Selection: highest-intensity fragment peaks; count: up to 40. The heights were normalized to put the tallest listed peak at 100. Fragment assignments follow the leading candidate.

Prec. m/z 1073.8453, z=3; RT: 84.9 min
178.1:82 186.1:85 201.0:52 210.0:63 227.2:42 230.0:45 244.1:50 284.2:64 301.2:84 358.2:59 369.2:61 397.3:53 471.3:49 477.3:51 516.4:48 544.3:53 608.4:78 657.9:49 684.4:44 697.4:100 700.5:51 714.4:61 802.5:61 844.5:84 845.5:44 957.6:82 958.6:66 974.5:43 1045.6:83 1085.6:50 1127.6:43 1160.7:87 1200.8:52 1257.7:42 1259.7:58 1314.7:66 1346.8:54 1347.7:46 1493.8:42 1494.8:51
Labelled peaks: 697.4 b6, 1160.7 y11, 186.1 b1, 844.5 b7, 301.2 b2, 1045.6 y10, 957.6 b8, 608.4 y6, 1314.7 b11, 714.4 b12^2, 802.5 y8, 1259.7 y12, 1346.8 y13, 1200.8 b10, 477.3 y5, 1085.6 b9, 657.9 b11^2, 1347.7 y13 M+1, 845.5 b7 M+1, 1493.8 y14
Top candidate: (cam)-KDPEGLFLQDNIVAEFSVDENGHMSATAK, probability 0.60

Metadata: Peptides were produced with trypsin as the protease. These are HCD spectra. Fragment masses are of low resolution, good to about 0.5 m/z.